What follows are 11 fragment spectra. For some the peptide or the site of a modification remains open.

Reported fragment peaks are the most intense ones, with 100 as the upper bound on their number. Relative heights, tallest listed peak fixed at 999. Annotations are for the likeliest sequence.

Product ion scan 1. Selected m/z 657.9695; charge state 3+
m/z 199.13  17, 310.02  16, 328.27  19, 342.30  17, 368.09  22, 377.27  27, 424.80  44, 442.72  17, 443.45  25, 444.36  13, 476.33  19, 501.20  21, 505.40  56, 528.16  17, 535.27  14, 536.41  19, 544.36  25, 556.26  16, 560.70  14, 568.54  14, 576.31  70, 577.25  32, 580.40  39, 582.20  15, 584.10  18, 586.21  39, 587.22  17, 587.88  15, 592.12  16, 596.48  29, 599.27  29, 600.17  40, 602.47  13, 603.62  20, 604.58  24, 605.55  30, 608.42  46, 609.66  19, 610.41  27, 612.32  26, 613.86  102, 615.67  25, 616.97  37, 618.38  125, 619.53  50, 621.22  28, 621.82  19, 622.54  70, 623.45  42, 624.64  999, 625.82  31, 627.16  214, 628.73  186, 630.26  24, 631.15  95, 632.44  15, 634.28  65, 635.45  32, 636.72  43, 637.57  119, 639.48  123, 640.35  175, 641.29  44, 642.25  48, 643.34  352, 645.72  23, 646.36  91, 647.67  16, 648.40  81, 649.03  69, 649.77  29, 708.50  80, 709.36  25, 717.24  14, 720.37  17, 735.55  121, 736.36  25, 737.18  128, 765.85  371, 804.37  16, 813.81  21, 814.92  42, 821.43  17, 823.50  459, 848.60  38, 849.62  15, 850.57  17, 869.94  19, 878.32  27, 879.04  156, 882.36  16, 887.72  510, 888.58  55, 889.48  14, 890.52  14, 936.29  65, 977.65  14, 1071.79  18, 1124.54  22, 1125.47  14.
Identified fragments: 377.27: y3, 505.40: y4, 634.28: y5, 735.55: y6, 848.60: y7, 576.31: y9++, 627.16: y10++, 708.50: y11++, 737.18: y12++, 765.85: y13++, 887.72: y15++, 624.64: y16+++, 1124.54: b10, 635.45: y5 isotope, 736.36: y6 isotope, 849.62: y7 isotope, 1125.47: b10 isotope
Plausible peptides: {"TPEDGGYTC(pam)EITEKTTR": 0.90}
Mods: propionamide on C9
Protein: Microtubule-associated protein 1B (Map1b, P14873)

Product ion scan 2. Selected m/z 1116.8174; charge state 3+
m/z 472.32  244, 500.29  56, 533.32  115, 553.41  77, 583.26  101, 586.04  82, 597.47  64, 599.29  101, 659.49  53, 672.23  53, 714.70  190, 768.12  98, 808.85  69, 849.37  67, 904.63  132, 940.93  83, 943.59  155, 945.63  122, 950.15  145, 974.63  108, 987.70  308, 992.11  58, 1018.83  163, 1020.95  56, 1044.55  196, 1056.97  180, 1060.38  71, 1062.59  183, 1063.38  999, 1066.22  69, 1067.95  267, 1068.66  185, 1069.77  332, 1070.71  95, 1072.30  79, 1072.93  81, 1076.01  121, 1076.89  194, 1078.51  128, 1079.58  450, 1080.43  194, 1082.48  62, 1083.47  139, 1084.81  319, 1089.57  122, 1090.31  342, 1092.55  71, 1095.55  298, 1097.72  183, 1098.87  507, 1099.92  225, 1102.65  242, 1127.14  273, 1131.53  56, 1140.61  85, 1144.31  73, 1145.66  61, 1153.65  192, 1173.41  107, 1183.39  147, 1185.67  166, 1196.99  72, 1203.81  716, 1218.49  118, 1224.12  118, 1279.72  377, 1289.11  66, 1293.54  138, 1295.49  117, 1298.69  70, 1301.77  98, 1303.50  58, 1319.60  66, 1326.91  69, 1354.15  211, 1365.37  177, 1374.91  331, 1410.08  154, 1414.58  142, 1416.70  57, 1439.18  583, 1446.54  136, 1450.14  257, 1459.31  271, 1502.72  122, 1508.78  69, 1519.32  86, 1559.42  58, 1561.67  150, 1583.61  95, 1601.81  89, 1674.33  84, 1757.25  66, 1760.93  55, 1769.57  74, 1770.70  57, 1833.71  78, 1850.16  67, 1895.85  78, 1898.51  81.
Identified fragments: 472.32: y4, 1069.77: y9, 586.04: y10++, 1298.69: y11, 987.70: y17++, 1102.65: y19++, 1203.81: y21++, 1459.31: y26++, 1502.72: y27++, 943.59: b10, 1044.55: b11, 1145.66: b12, 1561.67: b16, 1090.31: b21++, 1140.61: b22++, 1374.91: b26++, 1439.18: b27++, 950.15: y16-H2O++, 1144.31: y20-H2O++, 1279.72: y23-H2O++, 1131.53: b22-H2O++, 714.70: y6 or y12++, 1601.81: y13 or b30++, 1070.71: y9 isotope
Plausible peptides: {"GSAESPDEGITTTEGEGEC(pam)EQTPEELEPVEK": 0.40}

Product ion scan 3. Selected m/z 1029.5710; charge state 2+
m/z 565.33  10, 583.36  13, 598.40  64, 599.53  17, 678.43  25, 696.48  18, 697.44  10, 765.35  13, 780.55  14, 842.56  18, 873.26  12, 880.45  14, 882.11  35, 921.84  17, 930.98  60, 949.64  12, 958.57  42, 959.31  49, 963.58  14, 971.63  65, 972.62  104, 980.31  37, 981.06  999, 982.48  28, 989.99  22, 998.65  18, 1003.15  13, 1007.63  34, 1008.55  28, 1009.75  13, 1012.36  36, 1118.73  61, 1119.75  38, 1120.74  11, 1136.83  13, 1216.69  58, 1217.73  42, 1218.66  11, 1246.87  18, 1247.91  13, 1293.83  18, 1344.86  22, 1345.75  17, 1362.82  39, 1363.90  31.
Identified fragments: 598.40: y5, 1216.69: y11, 1344.86: y12, 1293.83: b13, 780.55: y7-H3PO4, 1118.73: y11-H3PO4, 1246.87: y12-H3PO4, 1362.82: b14-H3PO4, 981.06: precursor-H3PO4++, 599.53: y5 isotope, 1217.73: y11 isotope, 1247.91: y12-H3PO4 isotope, 1345.75: y12 isotope, 1363.90: b14-H3PO4 isotope
Plausible peptides: {"TPTTLSIKPLGAIS(ph)PVLNR": 0.95}
Mods: phosphorylation on S14
Protein: PDZ domain-containing protein 8 (Pdzd8, B9EJ80)

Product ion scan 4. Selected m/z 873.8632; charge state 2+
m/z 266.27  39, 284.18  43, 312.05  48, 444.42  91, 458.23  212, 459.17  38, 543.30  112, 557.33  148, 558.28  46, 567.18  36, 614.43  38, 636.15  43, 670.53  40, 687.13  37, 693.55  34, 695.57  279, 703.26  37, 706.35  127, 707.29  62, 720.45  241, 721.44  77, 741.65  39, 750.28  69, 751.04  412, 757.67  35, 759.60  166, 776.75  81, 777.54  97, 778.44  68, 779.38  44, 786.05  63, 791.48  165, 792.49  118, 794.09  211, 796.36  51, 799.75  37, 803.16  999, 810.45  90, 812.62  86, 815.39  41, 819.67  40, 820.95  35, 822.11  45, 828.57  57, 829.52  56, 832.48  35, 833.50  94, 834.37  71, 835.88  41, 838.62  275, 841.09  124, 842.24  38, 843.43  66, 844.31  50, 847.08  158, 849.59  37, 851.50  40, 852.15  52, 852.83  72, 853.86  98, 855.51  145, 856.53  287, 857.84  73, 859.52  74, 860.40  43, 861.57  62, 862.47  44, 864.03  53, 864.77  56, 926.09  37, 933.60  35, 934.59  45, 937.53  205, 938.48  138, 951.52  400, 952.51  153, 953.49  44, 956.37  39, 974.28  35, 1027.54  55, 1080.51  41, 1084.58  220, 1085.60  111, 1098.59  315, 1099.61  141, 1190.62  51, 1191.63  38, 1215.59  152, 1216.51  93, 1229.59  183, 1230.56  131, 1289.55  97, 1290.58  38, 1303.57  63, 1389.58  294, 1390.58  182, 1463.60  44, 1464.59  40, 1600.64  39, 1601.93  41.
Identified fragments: 284.18: y2, 458.23: y3, 557.33: y4, 720.45: y5, 791.48: y6, 951.52: y7, 1098.59: y8, 1229.59: y9, 1389.58: y10, 695.57: y10++, 759.60: y11++, 803.16: y12++, 838.62: y13++, 796.36: b7, 956.37: b8, 1027.54: b9, 1190.62: b10, 1289.55: b11, 1463.60: b12, 1600.64: b13, 266.27: y2-H2O, 1080.51: y8-H2O, 794.09: y12-H2O++, 459.17: y3 isotope, 558.28: y4 isotope, 721.44: y5 isotope, 952.51: y7 isotope, 1099.61: y8 isotope, 1191.63: b10 isotope, 1230.56: y9 isotope, 1290.58: b11 isotope, 1390.58: y10 isotope, 1464.59: b12 isotope
Plausible peptides: {"AASQC(cam)MFC(cam)AYVC(pam)HK": 0.90}
Mods: carbamidomethylation on C5, carbamidomethylation on C8 and propionamide on C12
Protein: PDZ domain-containing protein 8 (Pdzd8, B9EJ80)

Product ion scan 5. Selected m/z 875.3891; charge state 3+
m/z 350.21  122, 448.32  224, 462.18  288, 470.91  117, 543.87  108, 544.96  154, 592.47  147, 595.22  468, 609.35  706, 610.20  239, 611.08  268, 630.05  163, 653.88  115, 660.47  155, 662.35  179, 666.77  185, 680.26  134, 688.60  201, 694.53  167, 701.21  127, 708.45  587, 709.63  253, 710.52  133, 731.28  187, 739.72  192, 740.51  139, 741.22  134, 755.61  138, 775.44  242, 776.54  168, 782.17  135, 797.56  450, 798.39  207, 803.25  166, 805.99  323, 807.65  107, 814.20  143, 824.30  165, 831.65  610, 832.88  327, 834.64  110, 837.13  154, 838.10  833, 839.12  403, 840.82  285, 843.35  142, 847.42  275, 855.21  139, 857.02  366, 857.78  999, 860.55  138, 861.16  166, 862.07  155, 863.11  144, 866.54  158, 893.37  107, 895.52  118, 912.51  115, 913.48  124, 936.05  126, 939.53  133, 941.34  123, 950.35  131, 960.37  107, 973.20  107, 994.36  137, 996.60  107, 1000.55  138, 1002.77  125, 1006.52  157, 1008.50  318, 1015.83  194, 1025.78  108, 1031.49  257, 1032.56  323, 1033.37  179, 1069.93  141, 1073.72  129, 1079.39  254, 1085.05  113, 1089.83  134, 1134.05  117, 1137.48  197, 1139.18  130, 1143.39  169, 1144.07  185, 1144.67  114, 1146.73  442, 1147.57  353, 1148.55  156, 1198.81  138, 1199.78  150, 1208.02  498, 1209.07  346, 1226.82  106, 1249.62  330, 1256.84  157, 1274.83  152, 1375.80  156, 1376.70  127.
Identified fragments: 448.32: y3, 595.22: y4, 694.53: y5, 1031.49: y7, 1146.73: y8, 688.60: y10++, 843.35: y12++, 838.10: y19+++, 939.53: b8, 543.87: b9++, 1249.62: b10, 797.56: b13++, 1147.57: y8 isotope
Plausible peptides: {"LPEEEFGHFYTQDC(pam)YVFLC(cam)R": 0.70}

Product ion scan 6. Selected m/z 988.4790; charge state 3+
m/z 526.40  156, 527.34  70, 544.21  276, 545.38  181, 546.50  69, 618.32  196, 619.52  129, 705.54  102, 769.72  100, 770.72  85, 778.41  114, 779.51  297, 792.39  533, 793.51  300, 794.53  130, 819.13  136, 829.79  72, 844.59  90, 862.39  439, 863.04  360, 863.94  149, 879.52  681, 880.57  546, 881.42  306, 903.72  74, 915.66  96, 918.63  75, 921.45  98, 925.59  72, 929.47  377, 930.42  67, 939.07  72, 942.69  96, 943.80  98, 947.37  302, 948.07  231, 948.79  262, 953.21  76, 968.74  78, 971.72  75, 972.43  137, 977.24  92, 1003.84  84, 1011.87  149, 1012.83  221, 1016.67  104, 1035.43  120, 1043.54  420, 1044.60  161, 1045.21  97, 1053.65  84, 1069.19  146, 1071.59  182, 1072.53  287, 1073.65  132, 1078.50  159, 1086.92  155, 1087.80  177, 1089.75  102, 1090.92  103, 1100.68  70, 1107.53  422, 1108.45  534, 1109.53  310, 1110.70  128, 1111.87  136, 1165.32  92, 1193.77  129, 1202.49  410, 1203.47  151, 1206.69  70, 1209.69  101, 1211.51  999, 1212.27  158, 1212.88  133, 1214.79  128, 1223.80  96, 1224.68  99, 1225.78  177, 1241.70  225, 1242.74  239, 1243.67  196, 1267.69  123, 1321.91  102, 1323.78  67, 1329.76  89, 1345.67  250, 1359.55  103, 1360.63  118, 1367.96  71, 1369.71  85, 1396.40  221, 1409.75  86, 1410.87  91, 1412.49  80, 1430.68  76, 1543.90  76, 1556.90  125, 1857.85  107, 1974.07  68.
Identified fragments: -
Plausible peptides: no reliable match

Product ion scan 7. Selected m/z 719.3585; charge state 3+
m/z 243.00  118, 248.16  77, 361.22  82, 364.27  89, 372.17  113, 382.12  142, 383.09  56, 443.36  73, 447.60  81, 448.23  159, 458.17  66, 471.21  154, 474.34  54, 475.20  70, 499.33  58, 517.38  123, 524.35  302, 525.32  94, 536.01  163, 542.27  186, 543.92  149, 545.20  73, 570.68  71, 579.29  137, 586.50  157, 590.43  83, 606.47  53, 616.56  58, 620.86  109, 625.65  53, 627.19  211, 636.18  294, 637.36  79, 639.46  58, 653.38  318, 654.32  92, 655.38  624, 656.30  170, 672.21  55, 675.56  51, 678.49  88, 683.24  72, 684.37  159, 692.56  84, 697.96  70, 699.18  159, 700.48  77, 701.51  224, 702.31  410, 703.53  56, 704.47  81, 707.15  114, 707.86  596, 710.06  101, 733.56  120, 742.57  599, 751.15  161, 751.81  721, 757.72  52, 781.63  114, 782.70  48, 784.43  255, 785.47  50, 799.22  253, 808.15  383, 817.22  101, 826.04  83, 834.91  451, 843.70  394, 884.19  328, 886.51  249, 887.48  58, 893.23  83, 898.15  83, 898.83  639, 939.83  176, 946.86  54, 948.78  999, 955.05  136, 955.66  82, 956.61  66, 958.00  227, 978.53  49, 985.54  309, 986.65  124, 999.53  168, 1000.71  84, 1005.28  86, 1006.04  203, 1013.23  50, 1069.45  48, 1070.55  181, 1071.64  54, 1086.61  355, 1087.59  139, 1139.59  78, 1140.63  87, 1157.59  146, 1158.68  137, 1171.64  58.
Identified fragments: 248.16: y2, 361.22: y3, 524.35: y4, 653.38: y5, 784.43: y6, 985.54: y8, 1086.61: y9, 543.92: y9++, 1157.59: y10, 579.29: y10++, 636.18: y11++, 751.81: y13++, 808.15: y14++, 843.70: y15++, 893.23: y16++, 372.17: b3, 471.21: b4, 542.27: b5, 655.38: b6, 886.51: b8, 999.53: b9, 1070.55: b10, 536.01: b10++, 1171.64: b11, 586.50: b11++, 817.22: b15++, 898.83: b16++, 955.05: b17++, 1139.59: y10-H2O, 620.86: b12-H2O++, 525.32: y4 isotope, 654.32: y5 isotope, 656.30: b6 isotope, 785.47: y6 isotope, 887.48: b8 isotope, 986.65: y8 isotope, 1000.71: b9 isotope, 1071.64: b10 isotope, 1087.59: y9 isotope
Plausible peptides: {"LEEVALGC(pam)LATSNMEYLTK": 0.75}

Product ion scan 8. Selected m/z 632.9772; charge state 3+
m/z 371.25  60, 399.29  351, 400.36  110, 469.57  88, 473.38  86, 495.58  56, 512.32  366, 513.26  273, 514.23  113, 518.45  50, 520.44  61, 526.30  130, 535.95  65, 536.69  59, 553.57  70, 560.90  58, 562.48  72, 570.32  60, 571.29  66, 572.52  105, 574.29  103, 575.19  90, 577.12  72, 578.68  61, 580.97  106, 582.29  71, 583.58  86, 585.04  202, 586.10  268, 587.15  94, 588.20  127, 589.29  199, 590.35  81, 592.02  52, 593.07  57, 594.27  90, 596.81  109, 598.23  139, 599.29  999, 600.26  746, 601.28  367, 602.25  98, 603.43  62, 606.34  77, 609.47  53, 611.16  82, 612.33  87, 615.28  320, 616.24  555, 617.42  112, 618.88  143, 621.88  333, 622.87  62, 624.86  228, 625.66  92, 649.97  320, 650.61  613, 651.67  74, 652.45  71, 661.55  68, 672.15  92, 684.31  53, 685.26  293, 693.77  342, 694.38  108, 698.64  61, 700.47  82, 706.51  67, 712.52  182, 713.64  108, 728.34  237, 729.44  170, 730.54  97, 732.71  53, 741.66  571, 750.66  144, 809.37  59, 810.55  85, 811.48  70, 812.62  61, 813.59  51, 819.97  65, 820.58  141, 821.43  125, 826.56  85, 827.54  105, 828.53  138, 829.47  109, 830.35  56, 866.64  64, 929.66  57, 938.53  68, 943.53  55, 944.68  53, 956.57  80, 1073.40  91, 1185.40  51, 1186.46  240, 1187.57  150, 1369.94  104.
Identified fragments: 399.29: y3, 512.32: y4, 712.52: y6, 826.56: y7, 706.51: y12++, 828.53: y14++, 371.25: b4, 728.34: b7, 693.77: b13++, 694.38: y6-H2O, 809.37: y7-NH3, 599.29: y5 or b6, 649.97: y11++ or b12++, 400.36: y3 isotope, 713.64: y6 isotope
Plausible peptides: {"AGIEDIETLENLSLDQH": 0.99}
Mods: none
Protein: PDZ domain-containing protein 8 (Pdzd8, B9EJ80)

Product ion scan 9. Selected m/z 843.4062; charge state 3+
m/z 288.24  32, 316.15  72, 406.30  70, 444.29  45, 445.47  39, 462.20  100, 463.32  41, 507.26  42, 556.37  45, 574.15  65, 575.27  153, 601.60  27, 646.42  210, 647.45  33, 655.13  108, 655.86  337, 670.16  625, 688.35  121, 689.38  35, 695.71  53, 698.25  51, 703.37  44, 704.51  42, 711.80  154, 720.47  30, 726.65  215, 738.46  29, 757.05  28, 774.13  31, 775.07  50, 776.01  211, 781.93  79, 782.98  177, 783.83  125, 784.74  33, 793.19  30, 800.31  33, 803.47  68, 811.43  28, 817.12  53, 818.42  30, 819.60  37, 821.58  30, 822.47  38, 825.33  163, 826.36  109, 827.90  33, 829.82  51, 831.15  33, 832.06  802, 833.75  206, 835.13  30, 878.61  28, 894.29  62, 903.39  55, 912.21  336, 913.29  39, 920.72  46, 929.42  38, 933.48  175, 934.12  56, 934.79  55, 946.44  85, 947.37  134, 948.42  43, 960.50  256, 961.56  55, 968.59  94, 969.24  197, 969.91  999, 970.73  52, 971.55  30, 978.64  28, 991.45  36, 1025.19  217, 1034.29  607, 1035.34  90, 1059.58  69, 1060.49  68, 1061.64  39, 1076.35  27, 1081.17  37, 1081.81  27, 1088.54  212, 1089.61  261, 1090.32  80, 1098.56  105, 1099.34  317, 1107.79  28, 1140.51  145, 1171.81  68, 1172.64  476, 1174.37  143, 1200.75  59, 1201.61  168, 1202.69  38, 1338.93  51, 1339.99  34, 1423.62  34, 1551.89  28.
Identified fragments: 575.27: y5, 646.42: y6, 960.50: y8, 1088.54: y9, 1201.61: y10, 670.16: y11++, 726.65: y12++, 782.98: y13++, 912.21: y15++, 969.91: y16++, 1098.56: y18++, 1200.75: y20++, 1089.61: y18-H2O++, 316.15: b3-NH3, 947.37: b8-NH3, 1423.62: b12-NH3, 711.80: b12-H2O++, 968.59: b16-H2O++, 462.20: y4 or b4, 776.01: b13-H2O++ or y19-H2O+++, 1025.19: b17-H2O++ or y17-H2O++, 1034.29: y17++ or b17++, 1140.51: b19-NH3++ or b19-H2O++, 647.45: y6 isotope, 948.42: b8-NH3 isotope, 961.56: y8 isotope, 1202.69: y10 isotope
Plausible peptides: {"QGFEEDEELIHIQQWALTEGR": 0.99}
Mods: none
Protein: PDZ domain-containing protein 8 (Pdzd8, B9EJ80)

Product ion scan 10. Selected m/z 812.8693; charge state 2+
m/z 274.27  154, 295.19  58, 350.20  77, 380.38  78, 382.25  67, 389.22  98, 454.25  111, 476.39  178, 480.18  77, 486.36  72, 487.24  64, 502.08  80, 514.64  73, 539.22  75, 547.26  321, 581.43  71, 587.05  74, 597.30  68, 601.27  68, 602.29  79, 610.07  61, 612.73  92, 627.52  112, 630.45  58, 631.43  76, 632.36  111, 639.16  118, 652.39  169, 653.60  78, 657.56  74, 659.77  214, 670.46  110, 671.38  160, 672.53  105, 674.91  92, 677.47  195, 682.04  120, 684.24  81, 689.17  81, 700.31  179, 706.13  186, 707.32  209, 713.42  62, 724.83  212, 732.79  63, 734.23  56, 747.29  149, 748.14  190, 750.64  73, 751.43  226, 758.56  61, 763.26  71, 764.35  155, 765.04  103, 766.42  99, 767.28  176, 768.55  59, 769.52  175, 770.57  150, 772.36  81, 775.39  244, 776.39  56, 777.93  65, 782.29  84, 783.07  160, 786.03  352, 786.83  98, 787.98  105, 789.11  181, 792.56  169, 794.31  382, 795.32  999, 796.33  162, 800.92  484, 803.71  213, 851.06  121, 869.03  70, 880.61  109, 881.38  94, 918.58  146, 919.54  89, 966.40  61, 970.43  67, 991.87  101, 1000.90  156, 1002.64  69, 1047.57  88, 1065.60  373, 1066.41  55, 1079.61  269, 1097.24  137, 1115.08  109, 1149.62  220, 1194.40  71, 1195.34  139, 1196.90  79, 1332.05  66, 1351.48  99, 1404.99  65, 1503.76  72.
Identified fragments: 274.27: y2, 389.22: y3, 476.39: y4, 547.26: y5, 775.39: y7, 918.58: y8, 1065.60: y9, 707.32: b6, 1149.62: b10, 1351.48: b12, 758.56: y7-NH3, 1047.57: y9-H2O, 776.39: y7 isotope, 919.54: y8 isotope, 1066.41: y9 isotope
Plausible peptides: {"DLDSEFE(me)DLASDVR": 0.65, "DLDSEFED(me)LASDVR": 0.20}
Too few site-determining ions to place the modification firmly.
Protein: PDZ domain-containing protein 8 (Pdzd8, B9EJ80)

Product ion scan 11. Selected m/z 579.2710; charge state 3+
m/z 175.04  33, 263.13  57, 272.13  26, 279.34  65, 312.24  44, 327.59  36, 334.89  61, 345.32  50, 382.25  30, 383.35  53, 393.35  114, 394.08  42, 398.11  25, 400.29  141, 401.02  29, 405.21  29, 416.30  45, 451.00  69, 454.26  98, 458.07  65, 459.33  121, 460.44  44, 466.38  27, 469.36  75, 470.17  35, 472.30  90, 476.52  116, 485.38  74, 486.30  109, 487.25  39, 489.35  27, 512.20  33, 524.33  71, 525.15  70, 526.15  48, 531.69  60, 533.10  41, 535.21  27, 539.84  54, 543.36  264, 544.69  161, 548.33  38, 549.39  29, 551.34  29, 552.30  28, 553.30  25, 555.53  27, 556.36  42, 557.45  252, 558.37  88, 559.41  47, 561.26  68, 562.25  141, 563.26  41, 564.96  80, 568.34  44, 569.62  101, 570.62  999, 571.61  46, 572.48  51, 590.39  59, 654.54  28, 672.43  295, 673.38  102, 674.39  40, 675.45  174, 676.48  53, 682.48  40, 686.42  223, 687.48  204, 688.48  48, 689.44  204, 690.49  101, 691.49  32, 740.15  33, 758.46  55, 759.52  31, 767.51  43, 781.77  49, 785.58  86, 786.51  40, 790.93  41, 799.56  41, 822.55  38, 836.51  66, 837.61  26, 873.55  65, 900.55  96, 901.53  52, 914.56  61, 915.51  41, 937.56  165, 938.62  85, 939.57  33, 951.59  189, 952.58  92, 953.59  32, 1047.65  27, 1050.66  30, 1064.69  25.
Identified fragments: 472.30: y3, 543.36: y4, 672.43: y5, 785.58: y6, 393.35: y6++, 900.55: y7, 416.30: b4, 590.39: b5, 689.44: b6, 836.51: b7, 951.59: b8, 476.52: b8++, 1064.69: b9, 454.26: y3-H2O, 767.51: y6-H2O, 673.38: y5 isotope, 690.49: b6 isotope, 786.51: y6 isotope, 837.61: b7 isotope, 901.53: y7 isotope, 952.58: b8 isotope
Plausible peptides: {"TRASC(pam)VFDIEAC(cam)HR": 0.60}

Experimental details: Taxon: Mus musculus. The study identifies proteins that bind PDZD8 in mouse Neuro2A cells. The FLAG-PDZD8 complex was immunopurified from cells stably expressing FLAG-PDZD8 or a control vector, separated by SDS-PAGE and analysed by shotgun proteomics; proteins found in the control were subtracted. The protease used was trypsin. Instrument for these spectra: LTQ Orbitrap. Fragment masses are of low resolution, good to about 0.5 m/z.